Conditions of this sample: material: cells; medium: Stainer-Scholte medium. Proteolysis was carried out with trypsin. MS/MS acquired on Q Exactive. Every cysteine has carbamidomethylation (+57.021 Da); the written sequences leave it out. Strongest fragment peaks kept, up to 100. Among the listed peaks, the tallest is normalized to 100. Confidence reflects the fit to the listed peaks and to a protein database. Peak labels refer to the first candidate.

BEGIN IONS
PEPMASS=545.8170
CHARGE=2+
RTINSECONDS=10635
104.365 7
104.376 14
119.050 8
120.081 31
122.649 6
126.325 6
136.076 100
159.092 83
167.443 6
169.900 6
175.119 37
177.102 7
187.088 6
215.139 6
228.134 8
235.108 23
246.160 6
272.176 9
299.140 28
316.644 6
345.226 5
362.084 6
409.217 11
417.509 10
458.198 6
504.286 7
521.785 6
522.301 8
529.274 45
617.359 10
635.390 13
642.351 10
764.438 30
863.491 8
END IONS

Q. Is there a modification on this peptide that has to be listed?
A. No, there is none to report.

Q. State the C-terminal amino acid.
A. R, arginine.

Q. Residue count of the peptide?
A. Residues: 10.

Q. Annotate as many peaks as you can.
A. 175.119: y1, 504.286: y4, 617.359: y5, 764.438: y6, 863.491: y7, 228.134: b3, 120.081: imm F

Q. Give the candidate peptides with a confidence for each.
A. AGVVFLDTLR
Chance of being right: 0.99

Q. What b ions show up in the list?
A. b3.